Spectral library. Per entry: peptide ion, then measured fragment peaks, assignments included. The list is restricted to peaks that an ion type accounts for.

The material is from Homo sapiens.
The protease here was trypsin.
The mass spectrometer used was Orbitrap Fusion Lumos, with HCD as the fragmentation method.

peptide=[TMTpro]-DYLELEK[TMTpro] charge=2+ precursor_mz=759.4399
ion at 136.076, 102 "imm Y"
ion at 305.214, 246 "tag ion"
ion at 420.241, 806 "b1"
ion at 451.320, 718 "y1"
ion at 555.311, 84 "a2"
ion at 562.352, 69 "y2-H2O"
ion at 580.363, 511 "y2"
ion at 583.305, 479 "b2"
ion at 668.394, 153 "a3"
ion at 693.447, 564 "y3"
ion at 696.389, 549 "b3"
ion at 750.433, 125 "prec-H2O 2+"
ion at 797.436, 130 "a4"
ion at 804.479, 95 "y4-H2O"
ion at 822.489, 462 "y4"
ion at 825.432, 1000 "b4"
ion at 910.521, 81 "a5"
ion at 935.573, 244 "y5"
ion at 938.515, 619 "b5"
ion at 1039.565, 115 "a6"
ion at 1067.558, 822 "b6"
ion at 1080.623, 33 "y6-H2O"
ion at 1098.637, 517 "y6"
Match confidence: 99%

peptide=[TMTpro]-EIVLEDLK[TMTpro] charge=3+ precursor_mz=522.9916
ion at 185.165, 22 "int. IV-CO"
ion at 201.123, 78 "int. DL-CO"
ion at 213.160, 16 "int. IV"
ion at 215.139, 52 "int. LE-CO"
ion at 217.082, 10 "int. ED-CO"
ion at 227.066, 46 "int. ED-H2O"
ion at 229.118, 13 "int. DL"
ion at 243.134, 86 "int. LE"
ion at 245.077, 48 "int. ED"
ion at 282.706, 30 "y2 2+"
ion at 305.215, 41 "tag ion"
ion at 340.150, 14 "int. LED-H2O"
ion at 358.161, 117 "int. LED"
ion at 406.263, 16 "a1"
ion at 434.257, 245 "b1"
ion at 451.320, 880 "y1"
ion at 519.347, 53 "a2"
ion at 547.342, 663 "b2"
ion at 564.404, 256 "y2"
ion at 618.415, 71 "a3"
ion at 646.410, 1000 "b3"
ion at 661.421, 25 "y3-H2O"
ion at 679.431, 298 "y3"
ion at 731.499, 17 "a4"
ion at 759.494, 258 "b4"
ion at 790.463, 77 "y4-H2O"
ion at 808.473, 133 "y4"
ion at 888.535, 44 "b5"
ion at 921.558, 36 "y5"
ion at 1003.562, 246 "b6"
Match confidence: 99%

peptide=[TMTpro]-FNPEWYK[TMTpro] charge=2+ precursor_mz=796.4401
ion at 120.081, 45 "imm F"
ion at 136.076, 50 "imm Y"
ion at 159.091, 53 "imm W"
ion at 212.103, 40 "int. NP"
ion at 227.102, 62 "int. PE"
ion at 305.214, 359 "tag ion"
ion at 341.145, 47 "int. NPE"
ion at 413.182, 65 "int. PEW"
ion at 424.288, 267 "a1"
ion at 451.320, 616 "y1"
ion at 452.283, 513 "b1"
ion at 527.224, 24 "int. NPEW"
ion at 538.331, 159 "a2"
ion at 566.326, 941 "b2"
ion at 614.383, 535 "y2"
ion at 663.378, 61 "b3"
ion at 764.426, 103 "a4"
ion at 775.395, 38 "b4-NH3"
ion at 782.451, 25 "y3-H2O"
ion at 787.439, 59 "prec-H2O 2+"
ion at 787.930, 106 "prec-NH3 2+"
ion at 792.421, 512 "b4"
ion at 800.463, 519 "y3"
ion at 911.492, 31 "y4-H2O"
ion at 929.506, 103 "y4"
ion at 950.504, 245 "a5"
ion at 978.500, 378 "b5"
ion at 1008.546, 28 "y5-H2O"
ion at 1026.558, 1000 "y5"
ion at 1113.570, 91 "a6"
ion at 1140.600, 338 "y6"
ion at 1141.566, 239 "b6"
Match confidence: 99%

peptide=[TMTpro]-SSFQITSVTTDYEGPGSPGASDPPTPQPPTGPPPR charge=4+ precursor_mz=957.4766
ion at 120.081, 40 "imm F"
ion at 136.076, 53 "imm Y"
ion at 155.081, 65 "int. GP"
ion at 185.092, 48 "int. SP"
ion at 195.112, 31 "int. PP"
ion at 198.124, 31 "int. PQ-CO"
ion at 226.118, 158 "int. PQ"
ion at 242.113, 67 "int. PGS"
ion at 252.134, 32 "int. GPP"
ion at 293.113, 43 "int. YE"
ion at 296.160, 173 "int. PPT"
ion at 299.135, 53 "int. GPGS"
ion at 300.119, 42 "int. SDP"
ion at 313.151, 61 "int. SPGA"
ion at 318.130, 62 "int. TTD"
ion at 361.203, 33 "y7 2+"
ion at 392.247, 48 "b1"
ion at 409.730, 426 "y8 2+"
ion at 428.178, 518 "int. PGASD"
ion at 466.277, 101 "y4"
ion at 479.279, 93 "b2"
ion at 521.272, 107 "int. PPTPQ"
ion at 522.282, 55 "y10 2+"
ion at 522.787, 60 "y10 2+ 13C"
ion at 523.298, 66 "y5"
ion at 626.347, 161 "b3"
ion at 660.857, 58 "y13-H2O 2+"
ion at 661.359, 65 "y13-H2O 2+ 13C"
ion at 669.862, 956 "y13 2+"
ion at 670.364, 1000 "y13 2+ 13C"
ion at 721.399, 120 "y7"
ion at 726.412, 34 "a4"
ion at 754.406, 722 "b4"
ion at 801.426, 39 "y8-NH3"
ion at 818.452, 691 "y8"
ion at 867.490, 419 "b5"
ion at 883.447, 62 "y18 2+"
ion at 883.950, 76 "y18 2+ 13C"
ion at 950.527, 31 "b6-H2O"
ion at 968.538, 269 "b6"
ion at 1037.559, 231 "b7-H2O"
ion at 1043.563, 642 "y10"
ion at 1055.570, 161 "b7"
ion at 1126.644, 34 "a8"
ion at 1136.628, 239 "b8-H2O"
ion at 1144.611, 76 "y11"
ion at 1154.638, 179 "b8"
ion at 1241.664, 277 "y12"
ion at 1255.685, 81 "b9"
ion at 1320.706, 37 "y13-H2O"
ion at 1321.701, 61 "y13-NH3"
ion at 1338.717, 945 "y13"
ion at 1453.743, 53 "y14"
ion at 1454.746, 63 "b11-NH3"
ion at 1471.760, 118 "b11"
ion at 1540.776, 43 "y15"
ion at 1541.776, 50 "y15 13C"
ion at 1634.826, 34 "b12"
ion at 1635.827, 43 "b12 13C"
ion at 1763.866, 93 "b13"
ion at 1765.881, 105 "y18"
ion at 1820.879, 40 "b14"
ion at 1821.891, 58 "b14 13C"
Match confidence: 99%